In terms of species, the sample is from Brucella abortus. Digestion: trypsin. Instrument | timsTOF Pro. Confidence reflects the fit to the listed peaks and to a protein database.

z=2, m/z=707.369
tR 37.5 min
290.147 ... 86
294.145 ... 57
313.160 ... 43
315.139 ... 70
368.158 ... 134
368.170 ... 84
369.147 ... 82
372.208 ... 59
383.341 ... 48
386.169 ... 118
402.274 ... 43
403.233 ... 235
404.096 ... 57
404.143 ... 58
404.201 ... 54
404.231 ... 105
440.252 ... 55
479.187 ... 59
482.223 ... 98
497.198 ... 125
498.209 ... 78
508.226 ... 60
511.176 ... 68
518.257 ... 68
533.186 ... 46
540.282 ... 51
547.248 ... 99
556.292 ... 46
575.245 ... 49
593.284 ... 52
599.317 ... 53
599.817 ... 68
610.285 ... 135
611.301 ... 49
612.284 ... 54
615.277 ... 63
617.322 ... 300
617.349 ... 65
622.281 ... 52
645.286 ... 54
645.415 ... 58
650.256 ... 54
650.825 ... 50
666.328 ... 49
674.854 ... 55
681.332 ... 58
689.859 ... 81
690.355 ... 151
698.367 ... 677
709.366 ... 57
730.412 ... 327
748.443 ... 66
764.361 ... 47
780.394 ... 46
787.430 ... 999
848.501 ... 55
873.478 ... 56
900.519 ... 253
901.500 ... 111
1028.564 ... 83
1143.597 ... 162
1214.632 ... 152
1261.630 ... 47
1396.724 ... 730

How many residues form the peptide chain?
13 amino acid residues.

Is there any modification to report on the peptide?
No, none to report.

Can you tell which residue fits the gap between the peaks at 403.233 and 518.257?
The gap equals 115.024 and corresponds to aspartate (D), which has a residue mass of 115.027.

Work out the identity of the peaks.
290.15 y2 +DR | 403.23 y3 +L | 518.26 y4 +D | 617.32 y5 +V | 730.41 y6 +L | 787.43 y7 +G | 900.52 y8 +L | 1028.56 y9 +Q | 1143.60 y10 +D | 1214.63 y11 +A | 386.17 b4 | 599.32 y5-H2O | 368.16 b4-H2O | 369.15 b4-NH3 | 497.20 b5-NH3 | 610.29 b6-NH3 | 666.33 b7-H2O | 780.39 b8-NH3 | 698.37 parent-H2O++

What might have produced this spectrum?
- QAADQLGLVDLDR (high)

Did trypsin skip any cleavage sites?
Zero missed sites.